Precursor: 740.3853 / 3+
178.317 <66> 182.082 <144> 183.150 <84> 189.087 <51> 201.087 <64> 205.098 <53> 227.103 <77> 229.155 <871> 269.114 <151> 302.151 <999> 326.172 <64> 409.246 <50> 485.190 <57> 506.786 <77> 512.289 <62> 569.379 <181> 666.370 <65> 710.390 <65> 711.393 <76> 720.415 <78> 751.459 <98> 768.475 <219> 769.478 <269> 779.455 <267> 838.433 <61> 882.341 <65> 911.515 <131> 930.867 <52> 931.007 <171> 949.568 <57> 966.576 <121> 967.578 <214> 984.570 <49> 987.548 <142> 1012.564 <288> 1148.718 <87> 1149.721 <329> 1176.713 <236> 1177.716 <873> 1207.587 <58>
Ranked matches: {"SIRLVPNMTPEVVGEQVTSY": "strong, 90%"}
Molecular formula: C97H159N25O32S
Precursor mass error: +1.7 ppm
Explained intensity: 16%
Cleavages seen: 5 of 19
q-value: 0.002
Source protein: Cytosolic non-specific dipeptidase (CNDP2, Q96KP4)
Organism: Homo sapiens
Observed mass: 2218.134 Da
Explained peaks:
178.317 <66>[?] 182.082 <144>[y(1)] 183.150 <84>[?] 189.087 <51>[?] 201.087 <64>[?] 205.098 <53>[?] 227.103 <77>[?] 229.155 <871>[?] 269.114 <151>[y(2)] 302.151 <999>[?] 326.172 <64>[?] 409.246 <50>[?] 485.190 <57>[?] 506.786 <77>[b(9)++] 512.289 <62>[?] 569.379 <181>[b(5)] 666.370 <65>[?] 710.390 <65>[b(13)-NH3++] 711.393 <76>[?] 720.415 <78>[?] 751.459 <98>[?] 768.475 <219>[?] 769.478 <269>[?] 779.455 <267>[?] 838.433 <61>[?] 882.341 <65>[?] 911.515 <131>[b(8)] 930.867 <52>[?] 931.007 <171>[?] 949.568 <57>[?] 966.576 <121>[?] 967.578 <214>[?] 984.570 <49>[a(9)] 987.548 <142>[?] 1012.564 <288>[b(9)] 1148.718 <87>[?] 1149.721 <329>[?] 1176.713 <236>[?] 1177.716 <873>[?] 1207.587 <58>[y(11)]

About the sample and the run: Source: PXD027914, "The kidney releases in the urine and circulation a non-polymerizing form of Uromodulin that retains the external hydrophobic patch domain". Taxon: Homo sapiens. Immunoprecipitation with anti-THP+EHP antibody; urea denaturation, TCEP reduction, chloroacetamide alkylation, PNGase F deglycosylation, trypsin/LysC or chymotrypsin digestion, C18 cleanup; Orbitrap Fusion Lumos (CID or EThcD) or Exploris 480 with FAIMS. Sample conditions: method: Orbitrap Fusion Lumos, chymotrypsin digest, EThcD. Cleavage enzyme: chymotrypsin. Tandem mass spectra were obtained by HCD.